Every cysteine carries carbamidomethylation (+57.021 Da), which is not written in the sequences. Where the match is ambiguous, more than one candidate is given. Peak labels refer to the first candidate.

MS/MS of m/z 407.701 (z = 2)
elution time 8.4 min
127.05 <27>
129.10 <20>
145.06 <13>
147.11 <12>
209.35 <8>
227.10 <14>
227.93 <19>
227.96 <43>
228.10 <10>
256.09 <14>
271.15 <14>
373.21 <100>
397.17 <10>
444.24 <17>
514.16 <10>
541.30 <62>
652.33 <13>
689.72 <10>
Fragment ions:
ion	m/z
y1 +K	147.11
y3 +PE	373.21
y4 +A	444.24
y5 +P	541.30
y5 2+	271.15
b2 +GS	145.06
y1-H2O	129.10
y6-H2O	652.33
b2-H2O	127.05
b3-H2O	256.09
internal EP	227.10
Possible peptides:
- GSEPAPEK | 0.99
Modifications: none
Calculated monoisotopic mass: 813.3868 Da
Matched intensity: 74%
Bond coverage: 5 of 7
Source protein: Stromal membrane-associated protein 2 (SMAP2, G5CBJ2)
Species: Heterocephalus glaber
Observed mass: 813.387 Da
Order not shown by the fragments: G1-S2, P6-E7

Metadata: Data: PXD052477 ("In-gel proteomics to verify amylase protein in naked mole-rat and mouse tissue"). The study's record names Mus musculus and Heterocephalus glaber. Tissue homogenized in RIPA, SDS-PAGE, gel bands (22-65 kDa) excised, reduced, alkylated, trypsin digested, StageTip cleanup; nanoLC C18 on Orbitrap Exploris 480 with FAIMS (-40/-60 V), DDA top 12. Recorded for this sample: extract: in-gel tryptic digest. Proteolysis was carried out with trypsin. Instrument and fragmentation method: Orbitrap Exploris 480, HCD.